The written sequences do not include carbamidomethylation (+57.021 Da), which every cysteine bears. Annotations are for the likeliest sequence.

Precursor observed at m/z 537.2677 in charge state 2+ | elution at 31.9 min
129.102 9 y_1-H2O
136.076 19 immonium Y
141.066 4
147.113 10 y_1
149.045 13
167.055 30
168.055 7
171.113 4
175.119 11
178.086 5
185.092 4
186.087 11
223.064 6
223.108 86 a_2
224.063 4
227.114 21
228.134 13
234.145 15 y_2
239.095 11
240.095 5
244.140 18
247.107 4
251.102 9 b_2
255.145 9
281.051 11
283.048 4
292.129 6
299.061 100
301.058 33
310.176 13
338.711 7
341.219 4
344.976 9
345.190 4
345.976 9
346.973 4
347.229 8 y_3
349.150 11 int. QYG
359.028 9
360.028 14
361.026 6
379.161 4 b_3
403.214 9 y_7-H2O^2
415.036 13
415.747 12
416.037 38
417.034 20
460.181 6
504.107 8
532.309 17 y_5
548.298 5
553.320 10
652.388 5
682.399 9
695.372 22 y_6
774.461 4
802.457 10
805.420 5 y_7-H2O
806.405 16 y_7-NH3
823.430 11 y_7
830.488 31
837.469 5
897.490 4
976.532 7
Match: SYQYGQISK 99%
Chemical formula: C48H72N12O16; Error: +1.8 ppm; Source protein: Eukaryotic translation initiation factor 3 subunit L (A0A0F7SF84); Taxon: Phaffia rhodozyma

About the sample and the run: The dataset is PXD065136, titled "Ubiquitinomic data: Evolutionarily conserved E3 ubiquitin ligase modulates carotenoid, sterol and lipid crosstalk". The biological material was derived from Phaffia rhodozyma. Experimental condition: strain: CBS 6938; material: cells; time: 12 h culture; extract: K-ε-GG ubiquitin remnant peptide enrichment. The enzyme used for digestion was trypsin. Spectra were recorded on Q Exactive HF-X using HCD fragmentation.